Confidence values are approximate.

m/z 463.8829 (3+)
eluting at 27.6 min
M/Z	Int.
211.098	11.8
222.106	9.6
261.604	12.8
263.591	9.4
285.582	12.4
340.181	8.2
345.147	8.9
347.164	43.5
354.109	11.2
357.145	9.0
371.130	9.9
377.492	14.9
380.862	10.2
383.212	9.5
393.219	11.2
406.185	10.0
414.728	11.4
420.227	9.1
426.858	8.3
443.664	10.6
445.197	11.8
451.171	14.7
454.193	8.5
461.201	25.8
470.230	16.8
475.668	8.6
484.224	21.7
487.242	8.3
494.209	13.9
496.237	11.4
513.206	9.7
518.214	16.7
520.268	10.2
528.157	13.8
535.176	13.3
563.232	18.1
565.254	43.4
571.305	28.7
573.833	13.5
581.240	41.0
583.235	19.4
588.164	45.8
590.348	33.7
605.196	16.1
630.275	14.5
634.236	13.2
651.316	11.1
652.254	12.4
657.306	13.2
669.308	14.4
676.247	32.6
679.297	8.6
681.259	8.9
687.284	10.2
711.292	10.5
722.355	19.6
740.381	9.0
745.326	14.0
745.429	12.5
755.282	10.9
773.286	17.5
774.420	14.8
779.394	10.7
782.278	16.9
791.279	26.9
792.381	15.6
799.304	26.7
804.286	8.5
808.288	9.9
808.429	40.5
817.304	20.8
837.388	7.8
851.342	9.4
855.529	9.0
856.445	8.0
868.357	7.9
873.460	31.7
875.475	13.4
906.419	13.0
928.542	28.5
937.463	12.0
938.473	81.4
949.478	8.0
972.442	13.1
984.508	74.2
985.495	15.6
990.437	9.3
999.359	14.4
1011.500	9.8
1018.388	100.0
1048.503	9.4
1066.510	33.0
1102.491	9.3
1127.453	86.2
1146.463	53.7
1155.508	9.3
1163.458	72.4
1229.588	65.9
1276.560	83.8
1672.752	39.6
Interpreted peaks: 347.164 is y3, 484.224 is y4, 518.214 is y9++, 581.240 is y5-NH3, 630.275 is y11-NH3++, 669.308 is y6, 791.279 is y7-NH3, 792.381 is b7, 808.288 is y7, 906.419 is b8, 1018.388 is y9-NH3, 1146.463 is y10-NH3, 1163.458 is y10, 1276.560 is y11
Candidates, best first:
- LIQNLDANHDGR with an aluminium ion in place of three protons (+23.958 Da) (unlocalised) | probable
Organism: Homo sapiens
Neutral mass: 1388.627 Da

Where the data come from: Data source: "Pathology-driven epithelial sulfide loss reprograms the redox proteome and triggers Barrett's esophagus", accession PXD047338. Material from Homo sapiens was analysed. Enzyme used for proteolysis: trypsin. Note that the instrument was timsTOF Pro 2.